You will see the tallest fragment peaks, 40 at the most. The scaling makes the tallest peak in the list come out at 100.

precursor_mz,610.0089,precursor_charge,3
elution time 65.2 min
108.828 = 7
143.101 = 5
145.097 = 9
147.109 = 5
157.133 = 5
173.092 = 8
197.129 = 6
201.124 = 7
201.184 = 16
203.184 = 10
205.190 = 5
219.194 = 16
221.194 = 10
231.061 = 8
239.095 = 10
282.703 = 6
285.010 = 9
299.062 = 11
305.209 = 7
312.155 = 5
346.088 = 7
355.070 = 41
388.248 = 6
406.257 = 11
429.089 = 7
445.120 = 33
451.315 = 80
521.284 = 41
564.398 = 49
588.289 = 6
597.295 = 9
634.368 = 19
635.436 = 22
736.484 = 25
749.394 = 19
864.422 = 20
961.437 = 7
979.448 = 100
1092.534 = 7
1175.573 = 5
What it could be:
  [iTRAQ8plex]-TDLDDDITALK[iTRAQ8plex]	99%
Modified residues: an iTRAQ 8-plex tag on the N-terminus and an iTRAQ 8-plex tag on K11
Molecular formula: C65[13C]14H134N18[15N]2O28
Mass error: -2.1 ppm
Explained intensity: 66%
Bond coverage: 10 of 10
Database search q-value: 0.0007
Measured neutral mass: 1827.005 Da
Order not fixed by the main ion series: none
Peaks accounted for:
m/z 145.097: TA-CO internal
m/z 173.092: TA internal
m/z 231.061: DD internal
m/z 282.703: y2(2+)
m/z 305.209: whole tag
m/z 346.088: DDD internal
m/z 406.257: b1
m/z 451.315: y1
m/z 521.284: b2
m/z 564.398: y2
m/z 634.368: b3
m/z 635.436: y3
m/z 736.484: y4
m/z 749.394: b4
m/z 864.422: b5
m/z 961.437: b6-H2O
m/z 979.448: b6
m/z 1092.534: b7
m/z 1175.573: b8-H2O

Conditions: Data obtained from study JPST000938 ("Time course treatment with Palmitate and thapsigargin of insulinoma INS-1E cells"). Species: Rattus rattus. Recorded for this sample: material: INS-1E insulinoma cells; strain: INS-1E. Protein digestion was performed with trypsin. Acquisition: HCD on LTQ Orbitrap Velos.